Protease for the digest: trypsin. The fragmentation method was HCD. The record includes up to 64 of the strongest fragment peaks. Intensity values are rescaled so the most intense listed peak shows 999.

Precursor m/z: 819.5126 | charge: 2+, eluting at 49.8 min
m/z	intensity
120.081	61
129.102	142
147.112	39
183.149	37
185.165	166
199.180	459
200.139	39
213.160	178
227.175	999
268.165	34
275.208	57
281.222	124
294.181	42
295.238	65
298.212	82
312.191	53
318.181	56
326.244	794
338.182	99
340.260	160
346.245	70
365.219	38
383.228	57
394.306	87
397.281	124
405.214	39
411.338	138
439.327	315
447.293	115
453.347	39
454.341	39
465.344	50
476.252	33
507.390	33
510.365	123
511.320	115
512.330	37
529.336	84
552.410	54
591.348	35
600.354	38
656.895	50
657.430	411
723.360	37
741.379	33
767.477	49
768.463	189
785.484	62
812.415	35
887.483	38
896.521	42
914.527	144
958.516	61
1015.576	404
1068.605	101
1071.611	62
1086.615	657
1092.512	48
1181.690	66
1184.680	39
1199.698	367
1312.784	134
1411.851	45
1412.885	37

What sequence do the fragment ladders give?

A precursor at m/z 819.5126 with charge 2+ means a neutral mass of 1637.011 Da.

With water plus a proton (19.018) as the starting point, the y ladder from the C-terminus reads:
y1 147.112: +128.094 = K
y2 275.208: +128.096 = K
y3 346.245: +71.037 = A
y4 447.293: +101.048 = T
y6 657.430: +210.137 = a gap that may be L/I + P (this step gives no order)
y7 785.484: +128.054 = Q
y8 914.527: +129.043 = E
y9 1015.576: +101.049 = T
y10 1086.615: +71.039 = A
y11 1199.698: +113.083 = L/I
y12 1312.784: +113.086 = L/I
y13 1411.851: +99.067 = V
Whole peptide (MH+) minus the last y ion: 226.17 = perhaps L/I + L/I

b series from the N-terminal end, starting value H+ (1.007):
b2 227.175: +226.168 = perhaps L/I + L/I
b3 326.244: +99.069 = V
b4 439.327: +113.083 = L/I
b5 552.410: +113.083 = L/I

Result: [gap 226.168]VLLATEQ[gap 210.137]TAKK, incomplete where a mass is shown. Mass does not tell L from I, so L stands for either.

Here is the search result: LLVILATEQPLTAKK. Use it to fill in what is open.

226.168: LL, 226.168 by calculation
210.137: PL, 210.137 by calculation
Total: 1637.013 Da calculated, 1637.011 Da from the precursor.

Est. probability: 99%
Assigned peaks: 227.175 b2+; 326.244 b3+; 1086.615 y10+; 199.180 a2+; 657.430 y6+; 1015.576 y9+; 1199.698 y11+; 439.327 b4+; 768.463 y7-NH3+; 213.160 internal LV; 185.165 internal LV-CO; 914.527 y8+; 129.102 y1-H2O+; 1312.784 y12+; 397.281 internal VILA; 447.293 y4+; 511.320 internal PLTAK; 1068.605 y10-H2O+; 298.212 internal ILA; 346.245 y3+; 1181.690 y11-H2O+; 785.484 y7+; 383.228 internal PLTA; 275.208 y2+; 552.410 b5+; 312.191 internal PLT; 656.895 y12++; 767.477 y7-H2O+; 1411.851 y13+; 896.521 y8-H2O+; 294.181 internal PLT-H2O; 147.112 y1+; 200.139 internal AK; 600.354 y11++; 591.348 y11-H2O++